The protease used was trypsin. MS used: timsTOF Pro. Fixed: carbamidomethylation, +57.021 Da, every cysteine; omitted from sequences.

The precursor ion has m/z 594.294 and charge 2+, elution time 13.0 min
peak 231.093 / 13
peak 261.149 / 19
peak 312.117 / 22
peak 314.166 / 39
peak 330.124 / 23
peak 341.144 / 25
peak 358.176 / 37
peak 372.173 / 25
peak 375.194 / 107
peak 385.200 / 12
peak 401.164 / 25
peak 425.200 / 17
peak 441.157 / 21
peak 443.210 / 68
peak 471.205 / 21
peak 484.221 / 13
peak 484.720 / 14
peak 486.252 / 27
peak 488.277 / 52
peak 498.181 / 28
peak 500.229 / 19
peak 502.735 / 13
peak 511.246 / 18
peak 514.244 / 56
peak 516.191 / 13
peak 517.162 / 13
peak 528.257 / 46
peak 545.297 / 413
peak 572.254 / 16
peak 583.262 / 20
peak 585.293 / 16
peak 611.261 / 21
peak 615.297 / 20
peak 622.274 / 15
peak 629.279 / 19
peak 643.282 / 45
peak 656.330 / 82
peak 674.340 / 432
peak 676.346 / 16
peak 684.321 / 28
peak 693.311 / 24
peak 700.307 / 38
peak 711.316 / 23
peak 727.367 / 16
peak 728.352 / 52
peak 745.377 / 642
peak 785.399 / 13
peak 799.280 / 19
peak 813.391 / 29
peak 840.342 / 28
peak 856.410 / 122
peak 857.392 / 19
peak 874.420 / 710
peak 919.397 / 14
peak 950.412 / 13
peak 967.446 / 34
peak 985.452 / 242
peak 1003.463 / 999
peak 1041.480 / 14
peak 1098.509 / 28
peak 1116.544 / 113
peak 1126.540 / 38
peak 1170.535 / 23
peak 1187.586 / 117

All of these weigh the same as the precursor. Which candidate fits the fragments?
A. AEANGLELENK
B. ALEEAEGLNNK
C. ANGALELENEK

Pick B, ALEEAEGLNNK. Matched b and y fragment ions: 2 for A, 15 for B and 2 for C.

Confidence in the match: firm
What each peak is: 261.149 -> y2 +NK, 375.194 -> y3 +N, 488.277 -> y4 +L, 545.297 -> y5 +G, 674.340 -> y6 +E, 745.377 -> y7 +A, 874.420 -> y8 +E, 1003.463 -> y9 +E, 1116.544 -> y10 +L, 314.166 -> b3 +ALE, 443.210 -> b4 +E, 514.244 -> b5 +A, 643.282 -> b6 +E, 700.307 -> b7 +G, 813.391 -> b8 +L, 1041.480 -> b10 +NN, 656.330 -> y6-18, 727.367 -> y7-18, 728.352 -> y7-17, 856.410 -> y8-18, 857.392 -> y8-17, 985.452 -> y9-18, 425.200 -> b4-18, 486.252 -> a5, 785.399 -> a8, 585.293 -> precursor-18(2+), 1187.586 -> precursor, 312.117 -> EEA-18 internal, 330.124 -> EEA internal, 372.173 -> LEE internal